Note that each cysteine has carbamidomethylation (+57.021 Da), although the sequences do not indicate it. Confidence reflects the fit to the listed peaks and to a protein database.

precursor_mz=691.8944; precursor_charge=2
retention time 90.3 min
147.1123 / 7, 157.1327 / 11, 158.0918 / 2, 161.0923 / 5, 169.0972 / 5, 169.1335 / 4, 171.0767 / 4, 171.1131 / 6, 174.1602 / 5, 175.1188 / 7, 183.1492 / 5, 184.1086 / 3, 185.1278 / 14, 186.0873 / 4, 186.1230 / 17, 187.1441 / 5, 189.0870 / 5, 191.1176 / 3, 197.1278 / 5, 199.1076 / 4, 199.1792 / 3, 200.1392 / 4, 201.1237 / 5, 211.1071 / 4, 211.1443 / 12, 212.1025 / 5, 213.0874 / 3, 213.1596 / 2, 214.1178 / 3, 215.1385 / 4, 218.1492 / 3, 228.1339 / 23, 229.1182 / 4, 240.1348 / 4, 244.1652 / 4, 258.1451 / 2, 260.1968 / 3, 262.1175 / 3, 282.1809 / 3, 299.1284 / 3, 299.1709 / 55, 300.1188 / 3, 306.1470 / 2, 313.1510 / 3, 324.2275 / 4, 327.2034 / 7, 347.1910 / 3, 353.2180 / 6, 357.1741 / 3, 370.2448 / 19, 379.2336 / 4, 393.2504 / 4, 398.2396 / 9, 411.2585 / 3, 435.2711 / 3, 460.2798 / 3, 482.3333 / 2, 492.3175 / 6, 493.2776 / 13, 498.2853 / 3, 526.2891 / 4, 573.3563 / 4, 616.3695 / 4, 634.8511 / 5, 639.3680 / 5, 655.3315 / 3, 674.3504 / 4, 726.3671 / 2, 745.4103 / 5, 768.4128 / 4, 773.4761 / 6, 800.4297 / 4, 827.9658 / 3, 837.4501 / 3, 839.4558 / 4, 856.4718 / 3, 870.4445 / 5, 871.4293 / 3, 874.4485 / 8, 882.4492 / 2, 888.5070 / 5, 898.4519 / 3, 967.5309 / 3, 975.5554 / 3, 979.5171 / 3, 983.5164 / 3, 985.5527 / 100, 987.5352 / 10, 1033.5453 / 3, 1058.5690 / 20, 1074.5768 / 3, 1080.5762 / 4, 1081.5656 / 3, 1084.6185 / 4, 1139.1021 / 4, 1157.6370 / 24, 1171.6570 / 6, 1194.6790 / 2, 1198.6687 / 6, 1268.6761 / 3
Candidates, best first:
1) LANVPDSILLEAK	0.99
Modifications: none; Formula: C62H107N15O20; Theoretical neutral mass: 1381.7817 Da; Precursor mass error: -5.4 ppm; Matched intensity: 43%; Bond coverage: 10 of 12; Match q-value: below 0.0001
Marked peaks: 985.5527: y9, 299.1709: b3, 370.2448: a4, 185.1278: b2, 493.2776: y9^2, 157.1327: a2, 398.2396: b4, 147.1123: y1, 773.4761: y7, 1198.6687: y11, 639.3680: int(PDSILL), 201.1237: y2-NH3, 888.5070: y8, 526.2891: int(PDSIL), 1084.6185: y10, 200.1392: y2-H2O, 573.3563: y5, 967.5309: y9-H2O, 460.2798: y4, 300.1188: int(PDS), 218.1492: y2, 347.1910: y3
Likely also present: VQVALEELQDLK, 2+, precursor 692.88. Ions: 228.1339: b2, 260.1968: y2, 327.2034: b3, 745.4103: y6, 874.4485: y7, 987.5352: y8, 1058.5690: y9, 1157.6370: y10

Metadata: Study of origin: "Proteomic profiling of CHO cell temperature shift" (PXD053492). Origin (species): Cricetulus griseus. Experimental condition: strain: CHO-K1 (monoclonal antibody producing); material: cells; medium: SFM-II; treatment: temperature shift to 31 °C. Cleaved with trypsin. Data were collected with HCD fragmentation on Orbitrap Eclipse.